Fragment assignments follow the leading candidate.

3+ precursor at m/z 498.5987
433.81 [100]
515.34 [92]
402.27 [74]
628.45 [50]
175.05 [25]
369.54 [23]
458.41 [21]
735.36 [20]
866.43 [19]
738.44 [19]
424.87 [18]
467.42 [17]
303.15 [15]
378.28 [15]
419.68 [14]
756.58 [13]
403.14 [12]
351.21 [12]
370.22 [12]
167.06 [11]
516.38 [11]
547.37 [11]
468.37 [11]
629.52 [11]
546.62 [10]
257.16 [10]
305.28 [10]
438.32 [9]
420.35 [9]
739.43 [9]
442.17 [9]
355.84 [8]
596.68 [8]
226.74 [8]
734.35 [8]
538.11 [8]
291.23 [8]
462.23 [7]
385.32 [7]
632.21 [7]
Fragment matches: 175.05 [y1]; 303.15 [y2]; 305.28 [b4^2+]; 351.21 [b2]; 385.32 [y3-17]; 402.27 [y3]; 403.14 [y3 iso1]; 424.87 [b6-18^2+]; 433.81 [b6^2+]; 462.23 [b3-18]; 515.34 [y4]; 516.38 [y4 iso1]; 596.68 [b9^2+]; 628.45 [y5]; 629.52 [y5 iso1]; 738.44 [b5]; 739.43 [b5 iso1]; 756.58 [y6]; 866.43 [b6]
Candidates, best first:
1. (+57.02)-HREEEQLLVQR	0.60
2. H(+57.02)REEEQLLVQR	0.10
Positional isomers that this scan does not fully resolve.

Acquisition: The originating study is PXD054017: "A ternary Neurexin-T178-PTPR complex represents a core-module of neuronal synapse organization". The study covers Mus musculus and Rattus norvegicus. Sample details: material: brain membrane fraction; treatment: affinity purification with anti-NRX1A; method: Orbitrap Elite, CID top10. The protein sample was treated with trypsin for digestion. Fragment m/z values are accurate only to about 0.5.